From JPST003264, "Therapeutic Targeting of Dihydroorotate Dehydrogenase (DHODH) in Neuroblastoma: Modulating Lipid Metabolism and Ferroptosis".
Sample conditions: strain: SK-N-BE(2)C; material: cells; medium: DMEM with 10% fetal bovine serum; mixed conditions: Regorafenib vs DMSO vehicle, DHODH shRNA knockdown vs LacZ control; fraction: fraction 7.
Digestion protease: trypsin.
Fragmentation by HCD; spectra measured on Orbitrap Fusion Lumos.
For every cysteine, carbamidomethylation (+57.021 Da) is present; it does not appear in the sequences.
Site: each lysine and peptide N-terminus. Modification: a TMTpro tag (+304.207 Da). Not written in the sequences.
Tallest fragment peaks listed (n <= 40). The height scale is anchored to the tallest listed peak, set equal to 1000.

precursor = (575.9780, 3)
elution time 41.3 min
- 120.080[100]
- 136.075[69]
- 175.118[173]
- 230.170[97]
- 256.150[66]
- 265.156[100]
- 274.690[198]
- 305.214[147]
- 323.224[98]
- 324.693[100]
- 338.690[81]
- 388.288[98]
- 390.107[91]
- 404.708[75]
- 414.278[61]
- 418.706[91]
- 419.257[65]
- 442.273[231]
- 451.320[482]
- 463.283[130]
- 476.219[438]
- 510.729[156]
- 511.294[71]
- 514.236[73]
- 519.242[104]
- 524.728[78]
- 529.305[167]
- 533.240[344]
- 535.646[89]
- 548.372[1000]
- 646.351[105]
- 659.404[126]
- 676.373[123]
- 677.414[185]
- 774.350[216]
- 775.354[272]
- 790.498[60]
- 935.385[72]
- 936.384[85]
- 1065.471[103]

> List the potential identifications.
HSFCDNLPK - 99%

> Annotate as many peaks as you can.
y1 +K (451.32) | y2 +P (548.37) | y2++ (274.69) | b1 +H (442.27) | b2 +S (529.31) | b2++ (265.16) | b3 +F (676.37) | b3++ (338.69) | b4++ +C (418.71) | b5++ +D (476.22) | b6 +N (1065.47) | b6++ (533.24) | b2-H2O (511.29) | b2-H2O++ (256.15) | b6-NH3++ (524.73) | a1 (414.28) | int(CDN) (390.11) | immonium F (120.08) | intact tag (305.21)
Further peaks fit a co-eluting peptide: GTLTLCPYHSDR, charge 3, m/z 575.30; its peaks: y1 (175.12) | b2 (463.28) | y4 (514.24) | b4 (677.41) | y6 (774.35) | b5 (790.50)